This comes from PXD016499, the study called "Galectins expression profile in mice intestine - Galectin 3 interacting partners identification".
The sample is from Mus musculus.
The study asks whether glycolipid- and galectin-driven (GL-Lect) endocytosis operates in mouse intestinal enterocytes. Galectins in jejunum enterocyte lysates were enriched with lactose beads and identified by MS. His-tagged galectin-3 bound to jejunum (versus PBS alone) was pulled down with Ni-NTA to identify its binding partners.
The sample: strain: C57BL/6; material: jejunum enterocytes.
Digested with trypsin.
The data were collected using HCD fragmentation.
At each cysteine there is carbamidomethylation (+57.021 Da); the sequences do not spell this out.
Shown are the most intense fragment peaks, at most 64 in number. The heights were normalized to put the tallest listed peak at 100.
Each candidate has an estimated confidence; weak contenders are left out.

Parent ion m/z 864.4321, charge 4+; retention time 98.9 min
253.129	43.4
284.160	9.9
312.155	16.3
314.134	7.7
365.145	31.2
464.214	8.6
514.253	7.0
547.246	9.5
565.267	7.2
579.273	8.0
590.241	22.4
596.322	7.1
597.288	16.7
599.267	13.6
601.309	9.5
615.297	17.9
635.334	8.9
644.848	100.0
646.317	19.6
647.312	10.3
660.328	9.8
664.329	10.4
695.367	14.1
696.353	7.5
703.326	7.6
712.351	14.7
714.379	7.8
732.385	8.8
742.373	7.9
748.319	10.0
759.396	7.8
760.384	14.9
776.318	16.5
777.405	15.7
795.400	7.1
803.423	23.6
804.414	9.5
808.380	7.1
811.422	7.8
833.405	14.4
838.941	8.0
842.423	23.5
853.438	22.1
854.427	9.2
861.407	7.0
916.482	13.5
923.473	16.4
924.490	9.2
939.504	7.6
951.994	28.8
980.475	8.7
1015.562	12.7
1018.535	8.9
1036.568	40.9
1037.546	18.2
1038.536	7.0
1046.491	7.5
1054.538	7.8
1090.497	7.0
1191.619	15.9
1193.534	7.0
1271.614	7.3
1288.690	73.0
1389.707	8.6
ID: SNYVSLLPDVYDWPESSLTPPQITEEKLPH (fairly high)
Modifications: none; Theoretical neutral mass: 3453.6980 Da; Intensity explained: 51%; Organism: Mus musculus; Precursor neutral mass: 3453.699 Da
Ion assignments:
253.129	43.4 y(2)
284.160	9.9 ?
312.155	16.3 int(PDV)
314.134	7.7 int(PES)
365.145	31.2 b(3)
464.214	8.6 b(4)
514.253	7.0 int(PESSL)
547.246	9.5 ?
565.267	7.2 ?
579.273	8.0 ?
590.241	22.4 int(PDVYD)
596.322	7.1 y(10)^2
597.288	16.7 ?
599.267	13.6 ?
601.309	9.5 ?
615.297	17.9 int(PESSLT)
635.334	8.9 ?
644.848	100.0 y(11)^2
646.317	19.6 b(6)-H2O
647.312	10.3 ?
660.328	9.8 ?
664.329	10.4 b(6)
695.367	14.1 y(12)^2
696.353	7.5 ?
703.326	7.6 ?
712.351	14.7 ?
714.379	7.8 ?
732.385	8.8 ?
742.373	7.9 ?
748.319	10.0 ?
759.396	7.8 b(7)-H2O
760.384	14.9 b(7)-NH3
776.318	16.5 int(PDVYDW)
777.405	15.7 b(7)
795.400	7.1 ?
803.423	23.6 ?
804.414	9.5 ?
808.380	7.1 ?
811.422	7.8 ?
833.405	14.4 ?
838.941	8.0 y(15)^2
842.423	23.5 ?
853.438	22.1 y(7)
854.427	9.2 ?
861.407	7.0 ?
916.482	13.5 ?
923.473	16.4 ?
924.490	9.2 ?
939.504	7.6 ?
951.994	28.8 y(17)^2
980.475	8.7 ?
1015.562	12.7 ?
1018.535	8.9 ?
1036.568	40.9 ?
1037.546	18.2 ?
1038.536	7.0 ?
1046.491	7.5 ?
1054.538	7.8 ?
1090.497	7.0 ?
1191.619	15.9 ?
1193.534	7.0 ?
1271.614	7.3 ?
1288.690	73.0 y(11)
1389.707	8.6 ?